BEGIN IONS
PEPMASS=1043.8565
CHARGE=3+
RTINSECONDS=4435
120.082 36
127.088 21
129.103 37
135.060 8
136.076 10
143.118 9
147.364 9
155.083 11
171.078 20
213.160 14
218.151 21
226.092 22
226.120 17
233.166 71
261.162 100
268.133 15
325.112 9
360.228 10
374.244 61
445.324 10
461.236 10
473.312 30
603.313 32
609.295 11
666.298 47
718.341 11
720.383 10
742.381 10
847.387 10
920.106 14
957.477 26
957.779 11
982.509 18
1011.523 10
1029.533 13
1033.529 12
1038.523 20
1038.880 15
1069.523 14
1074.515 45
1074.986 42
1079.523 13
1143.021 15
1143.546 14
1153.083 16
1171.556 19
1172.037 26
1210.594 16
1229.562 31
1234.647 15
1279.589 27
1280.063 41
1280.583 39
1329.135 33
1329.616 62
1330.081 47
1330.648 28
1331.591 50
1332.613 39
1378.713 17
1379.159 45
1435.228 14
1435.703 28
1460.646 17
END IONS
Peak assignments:
  261.16 b2
  233.17 a2
  374.24 b3
  1331.59 y13
  666.30 y13++
  1074.52 y11
  129.10 y1-H2O
  120.08 F immonium
  1329.14 y25++
  603.31 y6
  473.31 b4
  1279.59 y24++
  218.15 y2
  1171.56 y22++
  1378.71 b13
  1460.65 y14
  1143.02 y21++
  213.16 int. IV
  718.34 y7
  847.39 y8
  461.24 y4
  136.08 Y immonium
Peptide call: FLIVVTDGHPLEGYKEPC[Carbamidomethyl]GGLEDAANEAK, probability 0.90
Chemical formula: C138H213N35O46S | Theoretical neutral mass: 3128.5125 Da | Precursor error: +11.2 ppm | Explained intensity: 45% | Protein: Collagen alpha-1(VI) chain (LOC110091157, A0A6J0VGY4) | Position in protein: 156-184 | Organism: Pogona vitticeps | Precursor neutral mass: 3128.548 Da | Stretches of unproven order: F1-L2, T6-D7, H9-G13, Y14-K15, P17-C18, G19-L21, N26-E27, A28-K29

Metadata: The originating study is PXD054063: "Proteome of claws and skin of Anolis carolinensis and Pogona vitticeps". The study's record names Anolis carolinensis and Pogona vitticeps. Recorded for this sample: material: back skin. Digested with trypsin. For these measurements the instrument was Orbitrap Exploris 480 and fragmentation was done by HCD.